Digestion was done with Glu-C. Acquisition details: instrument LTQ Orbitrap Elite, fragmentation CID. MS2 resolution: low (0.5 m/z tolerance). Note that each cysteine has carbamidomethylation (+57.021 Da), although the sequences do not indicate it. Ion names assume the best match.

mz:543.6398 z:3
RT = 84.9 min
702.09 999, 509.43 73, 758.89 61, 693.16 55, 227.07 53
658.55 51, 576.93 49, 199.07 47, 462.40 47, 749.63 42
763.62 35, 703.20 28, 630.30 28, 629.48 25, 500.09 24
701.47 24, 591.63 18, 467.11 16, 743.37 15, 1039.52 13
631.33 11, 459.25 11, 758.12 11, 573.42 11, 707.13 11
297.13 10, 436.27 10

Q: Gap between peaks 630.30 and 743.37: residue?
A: Spacing 113.07 -> leucine or isoleucine (L/I), residue mass 113.08.

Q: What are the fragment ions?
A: 199.07 (a2+) | 227.07 (b2+) | 576.93 (y9++) | 630.30 (y4+) | 631.33 (y4+ 13C) | 658.55 (y10++) | 702.09 (y11++) | 743.37 (y5+) | 758.89 (y12++) | 1039.52 (y8+)

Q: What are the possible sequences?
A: LLSYIPAKLYYRE (confidence 0.99)